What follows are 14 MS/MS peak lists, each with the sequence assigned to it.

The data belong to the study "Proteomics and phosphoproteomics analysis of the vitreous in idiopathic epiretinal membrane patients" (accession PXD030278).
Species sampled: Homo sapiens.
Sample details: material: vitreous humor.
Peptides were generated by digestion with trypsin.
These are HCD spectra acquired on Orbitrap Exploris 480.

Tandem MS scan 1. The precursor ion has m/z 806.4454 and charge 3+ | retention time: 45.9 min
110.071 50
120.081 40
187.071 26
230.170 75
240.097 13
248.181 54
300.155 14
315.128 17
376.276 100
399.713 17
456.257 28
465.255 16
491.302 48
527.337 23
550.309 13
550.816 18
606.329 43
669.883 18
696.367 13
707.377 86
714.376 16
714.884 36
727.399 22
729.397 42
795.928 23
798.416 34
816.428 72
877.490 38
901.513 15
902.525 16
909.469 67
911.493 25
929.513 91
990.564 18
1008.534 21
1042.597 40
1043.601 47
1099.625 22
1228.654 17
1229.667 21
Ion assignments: 376.276: y1 +K[+229.1629], 491.302: y2 +D, 606.329: y3 +D, 707.377: y4 +T, 877.490: y6 +AV, 990.564: y7 +L, 527.337: b3 +[+229.1629]-SPL, 729.397: b5 +SD, 816.428: b6 +S, 929.513: b7 +I, 1042.597: b8 +L, 1099.625: b9 +G, 1228.654: b10 +E, 1043.601: y8-H2O, 798.416: b6-H2O, 901.513: a7, 187.071: internal GE, 300.155: internal LGE, 315.128: internal GEQ, 230.170: cleaved tag, 1229.667: b10 M+1
Proposed sequence: [+229.1629]-SPLSDSILGEQALAVTDDK[+229.1629] - 99%
Species: Homo sapiens

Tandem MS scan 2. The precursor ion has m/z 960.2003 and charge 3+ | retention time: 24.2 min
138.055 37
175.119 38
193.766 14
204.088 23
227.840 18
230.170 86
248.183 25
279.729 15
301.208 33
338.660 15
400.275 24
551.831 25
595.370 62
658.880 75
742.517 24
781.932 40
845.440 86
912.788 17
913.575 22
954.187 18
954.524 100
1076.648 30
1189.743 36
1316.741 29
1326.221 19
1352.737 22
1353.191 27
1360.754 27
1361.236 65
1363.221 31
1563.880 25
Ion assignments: 175.119: y1 +R, 742.517: y4 +PIK[+229.1629], 913.575: y6 +GN, 1076.648: y7 +Y, 1189.743: y8 +I, 595.370: y8++, 781.932: y12++, 301.208: b1 +[+229.1629]-A, 400.275: b2 +V, 551.831: b6++, 1316.741: b8 +VD, 658.880: b8++, 845.440: b12++, 1352.737: b19++, 954.187: precursor-H2O+++, 954.524: precursor-NH3+++, 230.170: cleaved tag
Proposed sequence: [+229.1629]-AVSEK[+229.1629]EVDSGNDIYGNPIK[+229.1629]R - 90%
Species: Homo sapiens

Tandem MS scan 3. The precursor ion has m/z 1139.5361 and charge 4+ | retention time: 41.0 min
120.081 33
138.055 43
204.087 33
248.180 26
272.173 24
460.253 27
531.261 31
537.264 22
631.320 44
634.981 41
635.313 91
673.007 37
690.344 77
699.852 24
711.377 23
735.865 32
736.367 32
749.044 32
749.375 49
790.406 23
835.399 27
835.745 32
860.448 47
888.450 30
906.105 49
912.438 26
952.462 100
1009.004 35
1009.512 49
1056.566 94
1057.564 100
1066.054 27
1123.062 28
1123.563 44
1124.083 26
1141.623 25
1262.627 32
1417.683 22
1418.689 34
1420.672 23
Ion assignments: 272.173: y2 +PR, 460.253: y4 +ST, 690.344: y6 +TE, 860.448: y8 +AV, 1056.566: y10 +PV, 1417.683: y13 +SNC[+57.0215], 531.261: b3 +[+229.1629]-EGD, 631.320: b7++, 699.852: b8++ +H, 634.981: b13+++, 120.081: imm F, 635.313: b13+++ M+1, 1057.564: y10 M+1, 1418.689: y13 M+1
Proposed sequence: [+229.1629]-EGDK[+229.1629]EEDHAGTFQIIDEEETQFMSNC[+57.0215]PVAVTESTPR - 90%
Species: Homo sapiens

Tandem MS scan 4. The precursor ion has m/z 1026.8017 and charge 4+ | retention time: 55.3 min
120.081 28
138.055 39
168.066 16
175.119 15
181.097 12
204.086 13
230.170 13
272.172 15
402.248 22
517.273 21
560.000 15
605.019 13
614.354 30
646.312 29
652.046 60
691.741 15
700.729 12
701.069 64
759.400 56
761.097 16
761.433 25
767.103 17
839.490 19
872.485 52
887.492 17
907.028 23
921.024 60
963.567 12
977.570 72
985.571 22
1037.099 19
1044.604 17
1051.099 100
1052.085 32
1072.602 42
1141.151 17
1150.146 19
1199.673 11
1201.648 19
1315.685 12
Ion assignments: 175.119: y1 +R, 402.248: y3 +NI, 517.273: y4 +D, 646.312: y5 +E, 759.400: y6 +L, 872.485: y7 +L, 985.571: y8 +L, 1072.602: y9 +S, 1201.648: y10 +E, 1315.685: y11 +N, 1044.604: b5, 839.490: b8++ +K[+229.1629]EF, 560.000: b8+++, 921.024: b9++ +Y, 614.354: b9+++, 977.570: b10++ +L, 652.046: b10+++, 1051.099: b11++ +F, 701.069: b11+++, 1150.146: b13++ +PT, 767.103: b13+++, 1199.673: b14++ +V, 887.492: b16+++ +FD, 1141.151: b13-H2O++, 120.081: imm F, 230.170: cleaved tag
Proposed sequence: [+229.1629]-QK[+229.1629]DVDK[+229.1629]EFYLFPTVFDENESLLLEDNIR - 99%
Species: Homo sapiens

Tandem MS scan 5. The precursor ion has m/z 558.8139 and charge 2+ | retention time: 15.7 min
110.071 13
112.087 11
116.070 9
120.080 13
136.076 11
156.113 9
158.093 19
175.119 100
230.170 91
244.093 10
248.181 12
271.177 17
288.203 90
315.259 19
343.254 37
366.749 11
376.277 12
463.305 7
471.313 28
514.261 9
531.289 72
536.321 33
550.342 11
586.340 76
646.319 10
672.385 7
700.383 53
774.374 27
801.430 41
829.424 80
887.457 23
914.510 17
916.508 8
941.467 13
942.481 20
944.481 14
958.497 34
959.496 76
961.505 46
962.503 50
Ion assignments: 175.119: y1 +R, 288.203: y2 +L, 531.289: y4 +NE, 646.319: y5 +D, 774.374: y6 +Q, 343.254: b1 +[+229.1629]-L, 471.313: b2 +Q, 586.340: b3 +D, 700.383: b4 +N, 829.424: b5 +E, 158.093: y1-NH3, 271.177: y2-NH3, 514.261: y4-NH3, 315.259: a1, 672.385: a4, 801.430: a5, 244.093: internal QD, 112.087: imm R-NH3, 230.170: cleaved tag
Proposed sequence: [+229.1629]-LQDNELR - 98%

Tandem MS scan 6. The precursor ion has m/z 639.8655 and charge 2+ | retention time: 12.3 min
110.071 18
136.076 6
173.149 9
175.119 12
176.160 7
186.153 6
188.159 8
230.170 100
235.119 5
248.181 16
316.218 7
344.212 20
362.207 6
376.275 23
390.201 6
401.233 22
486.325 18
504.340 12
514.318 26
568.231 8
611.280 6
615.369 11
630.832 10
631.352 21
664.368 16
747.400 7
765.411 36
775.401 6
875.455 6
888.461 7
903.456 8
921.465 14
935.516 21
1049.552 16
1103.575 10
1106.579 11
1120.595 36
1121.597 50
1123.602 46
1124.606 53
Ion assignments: 376.275: y1 +K[+229.1629], 504.340: y2 +Q, 664.368: y3 +C[+57.0215], 765.411: y4 +T, 935.516: y6 +GI, 344.212: b1 +[+229.1629]-N, 401.233: b2 +G, 514.318: b3 +I, 615.369: b4 +T, 775.401: b5 +C[+57.0215], 903.456: b6 +Q, 747.400: y4-H2O, 316.218: a1, 486.325: a3, 875.455: a6, 631.352: precursor-NH3++, 230.170: cleaved tag
Proposed sequence: [+229.1629]-NGITC[+57.0215]QK[+229.1629] - 99%
Species: Homo sapiens

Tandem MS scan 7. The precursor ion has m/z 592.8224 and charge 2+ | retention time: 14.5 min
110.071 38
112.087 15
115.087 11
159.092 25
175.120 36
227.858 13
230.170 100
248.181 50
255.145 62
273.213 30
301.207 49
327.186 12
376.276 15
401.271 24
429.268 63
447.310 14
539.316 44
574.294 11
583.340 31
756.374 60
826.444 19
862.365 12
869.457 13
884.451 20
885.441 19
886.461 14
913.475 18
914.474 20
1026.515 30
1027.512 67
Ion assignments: 175.120: y1 +R, 756.374: y7, 884.451: y8 +Q, 301.207: b1 +[+229.1629]-A, 429.268: b2 +Q, 583.340: b4 +PG, 826.444: b6 +WG, 913.475: b7 +S, 255.145: y2-NH3, 273.213: a1, 401.271: a2, 112.087: imm R-NH3, 159.092: imm W, 230.170: cleaved tag, 914.474: b7 M+1
Proposed sequence: [+229.1629]-AQPGWGSPR - 99%
Species: Homo sapiens

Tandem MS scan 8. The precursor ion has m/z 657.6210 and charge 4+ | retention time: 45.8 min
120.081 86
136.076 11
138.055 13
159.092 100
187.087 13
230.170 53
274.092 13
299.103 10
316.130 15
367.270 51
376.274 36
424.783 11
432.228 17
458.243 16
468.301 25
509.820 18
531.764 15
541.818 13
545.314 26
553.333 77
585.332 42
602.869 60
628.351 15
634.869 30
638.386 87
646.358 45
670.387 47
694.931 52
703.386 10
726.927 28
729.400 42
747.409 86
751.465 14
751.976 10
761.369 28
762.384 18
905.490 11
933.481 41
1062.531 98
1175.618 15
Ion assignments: 376.274: y1 +K[+229.1629], 367.270: y2++ +K[+229.1629], 424.783: y3++ +D, 468.301: y4++ +S, 541.818: y5++ +M[+15.9949], 585.332: y6++ +S, 634.869: y7++ +V, 670.387: y8++ +A, 726.927: y9++ +L, 432.228: b2 +[+229.1629]-DS, 545.314: b3 +I, 646.358: b4 +T, 747.409: b5 +T, 933.481: b6 +W, 1062.531: b7 +E, 1175.618: b8 +I, 509.820: y5-CH4SO++, 553.333: y6-CH4SO++, 602.869: y7-CH4SO++, 638.386: y8-CH4SO++, 694.931: y9-CH4SO++, 628.351: b4-H2O, 729.400: b5-H2O, 905.490: a6, 316.130: internal WE, 159.092: imm W, 230.170: cleaved tag
Proposed sequence: [+229.1629]-DSITTWEILAVSM[+15.9949]SDK[+229.1629]K[+229.1629] - 99%
Species: Homo sapiens

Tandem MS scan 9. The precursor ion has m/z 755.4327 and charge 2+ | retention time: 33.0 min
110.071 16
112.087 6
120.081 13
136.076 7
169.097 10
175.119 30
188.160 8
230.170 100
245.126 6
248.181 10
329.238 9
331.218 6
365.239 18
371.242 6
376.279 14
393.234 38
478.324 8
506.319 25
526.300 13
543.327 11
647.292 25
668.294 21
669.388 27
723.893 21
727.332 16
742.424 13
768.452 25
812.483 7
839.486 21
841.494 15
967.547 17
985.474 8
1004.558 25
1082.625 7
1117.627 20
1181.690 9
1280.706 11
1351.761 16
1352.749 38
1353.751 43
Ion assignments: 175.119: y1 +R, 543.327: y5, 742.424: y7 +AQ, 841.494: y8 +V, 1004.558: y9 +Y, 1117.627: y10 +I, 393.234: b1 +[+229.1629]-Y, 506.319: b2 +I, 669.388: b3 +Y, 768.452: b4 +V, 839.486: b5 +A, 967.547: b6 +Q, 245.126: y2-NH3, 526.300: y5-NH3, 365.239: a1, 478.324: a2, 169.097: internal PA, 112.087: imm R-NH3, 136.076: imm Y, 230.170: cleaved tag
Proposed sequence: [+229.1629]-YIYVAQPALSR - 99%
Species: Homo sapiens

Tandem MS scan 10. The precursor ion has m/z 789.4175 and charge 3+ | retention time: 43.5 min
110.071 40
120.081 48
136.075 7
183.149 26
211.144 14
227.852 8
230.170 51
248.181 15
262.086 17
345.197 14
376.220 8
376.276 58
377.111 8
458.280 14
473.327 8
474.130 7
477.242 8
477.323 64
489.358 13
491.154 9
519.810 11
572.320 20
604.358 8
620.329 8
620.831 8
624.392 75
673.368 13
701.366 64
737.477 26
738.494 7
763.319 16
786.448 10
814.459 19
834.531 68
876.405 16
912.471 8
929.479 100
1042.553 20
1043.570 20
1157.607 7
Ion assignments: 376.276: y1 +K[+229.1629], 477.323: y2 +T, 624.392: y3 +F, 737.477: y4 +L, 834.531: y5 +P, 345.197: b1 +[+229.1629]-D, 458.280: b2 +I, 572.320: b3 +N, 701.366: b4 +E, 814.459: b5 +I, 929.479: b6 +D, 1042.553: b7 +I, 673.368: a4, 183.149: internal PL-CO, 211.144: internal PL, 262.086: internal NM[+15.9949], 377.111: internal M[+15.9949]ND, 491.154: internal NM[+15.9949]ND, 120.081: imm F, 230.170: cleaved tag
Proposed sequence: [+229.1629]-DINEIDINM[+15.9949]NDPLFTK[+229.1629] - 99%
Species: Homo sapiens

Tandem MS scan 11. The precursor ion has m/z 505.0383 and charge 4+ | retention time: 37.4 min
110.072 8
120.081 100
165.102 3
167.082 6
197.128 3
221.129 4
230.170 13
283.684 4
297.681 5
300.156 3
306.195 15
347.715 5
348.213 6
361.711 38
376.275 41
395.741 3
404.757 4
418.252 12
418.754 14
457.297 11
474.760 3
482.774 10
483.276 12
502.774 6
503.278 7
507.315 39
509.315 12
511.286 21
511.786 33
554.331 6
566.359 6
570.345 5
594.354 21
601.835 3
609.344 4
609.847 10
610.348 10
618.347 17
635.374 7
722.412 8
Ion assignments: 376.275: y1 +K[+229.1629], 507.315: y2 +M, 635.374: y3 +Q, 457.297: b2 +[+229.1629]-LN, 594.354: b3 +H, 297.681: b3++, 722.412: b4 +Q, 361.711: b4++, 418.252: b5++ +L, 482.774: b6++ +E, 511.286: b7++ +G, 618.347: b9++ +LT, 502.774: b7-NH3++, 609.344: b9-H2O++, 566.359: a3, 300.156: internal LEG, 110.072: imm H, 120.081: imm F, 230.170: cleaved tag, 483.276: b6++ M+1, 503.278: b7-NH3++ M+1
Proposed sequence: [+229.1629]-LNHQLEGLTFQMK[+229.1629] - 99%
Species: Homo sapiens

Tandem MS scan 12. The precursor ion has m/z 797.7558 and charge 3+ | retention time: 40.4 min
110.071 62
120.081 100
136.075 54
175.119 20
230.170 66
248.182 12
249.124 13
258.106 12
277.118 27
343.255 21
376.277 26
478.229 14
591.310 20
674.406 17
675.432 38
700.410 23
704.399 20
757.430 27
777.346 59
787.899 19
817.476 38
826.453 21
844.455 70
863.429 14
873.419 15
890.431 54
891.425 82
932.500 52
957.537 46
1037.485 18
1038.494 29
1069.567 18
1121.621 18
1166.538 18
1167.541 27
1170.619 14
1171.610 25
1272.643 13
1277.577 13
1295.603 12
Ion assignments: 175.119: y1 +R, 478.229: y4 +SSE, 591.310: y5 +L, 704.399: y6 +I, 817.476: y7 +L, 932.500: y8 +D, 1069.567: y9 +H, 1170.619: y10 +T, 343.255: b1 +[+229.1629]-I, 700.410: b4 +LED, 757.430: b5 +G, 844.455: b6 +S, 957.537: b7 +I, 787.899: b12++, 826.453: b6-H2O, 110.071: imm H, 136.075: imm Y, 230.170: cleaved tag
Proposed sequence: [+229.1629]-ILEDGSIYTTHDLILSSER - 99%
Species: Homo sapiens

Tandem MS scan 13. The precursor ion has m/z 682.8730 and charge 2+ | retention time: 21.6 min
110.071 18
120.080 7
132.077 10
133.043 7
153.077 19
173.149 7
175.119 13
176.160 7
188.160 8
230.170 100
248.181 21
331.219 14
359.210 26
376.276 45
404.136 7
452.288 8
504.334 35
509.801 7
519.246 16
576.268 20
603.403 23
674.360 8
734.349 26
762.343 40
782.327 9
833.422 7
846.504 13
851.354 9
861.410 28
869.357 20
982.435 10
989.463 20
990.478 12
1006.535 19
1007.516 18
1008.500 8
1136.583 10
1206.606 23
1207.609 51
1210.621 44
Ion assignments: 376.276: y1 +K[+229.1629], 504.334: y2 +Q, 603.403: y3 +V, 846.504: y5 +GW, 1006.535: y6 +C[+57.0215], 359.210: b1 +[+229.1629]-E, 519.246: b2 +C[+57.0215], 576.268: b3 +G, 762.343: b4 +W, 861.410: b5 +V, 989.463: b6 +Q, 331.219: a1, 734.349: a4, 833.422: a5, 674.360: precursor-NH3++, 404.136: internal C[+57.0215]GW, 133.043: imm C(cam), 230.170: cleaved tag
Proposed sequence: [+229.1629]-EC[+57.0215]GWVQK[+229.1629] - 99%
Species: Homo sapiens

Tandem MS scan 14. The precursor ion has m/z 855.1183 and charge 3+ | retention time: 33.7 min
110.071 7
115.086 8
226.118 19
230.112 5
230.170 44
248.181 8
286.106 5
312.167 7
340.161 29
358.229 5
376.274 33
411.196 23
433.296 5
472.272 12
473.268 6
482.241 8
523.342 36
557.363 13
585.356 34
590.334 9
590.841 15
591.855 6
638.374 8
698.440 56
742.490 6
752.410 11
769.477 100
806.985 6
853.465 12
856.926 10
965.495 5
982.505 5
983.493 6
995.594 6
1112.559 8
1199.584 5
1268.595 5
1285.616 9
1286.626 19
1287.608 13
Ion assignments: 376.274: y1 +K[+229.1629], 523.342: y2 +F, 638.374: y3 +D, 752.410: y4 +N, 853.465: y5 +T, 982.505: y6 +E, 1285.616: y9 +SSE, 358.229: b1 +[+229.1629]-Q, 472.272: b2 +N, 585.356: b3 +L, 698.440: b4 +L, 769.477: b5 +A, 1268.595: y9-NH3, 557.363: a3, 226.118: internal PQ, 340.161: internal PQN, 411.196: internal APQN, 230.170: cleaved tag
Proposed sequence: [+229.1629]-QNLLAPQNAVSSEETNDFK[+229.1629] - 99%
Species: Homo sapiens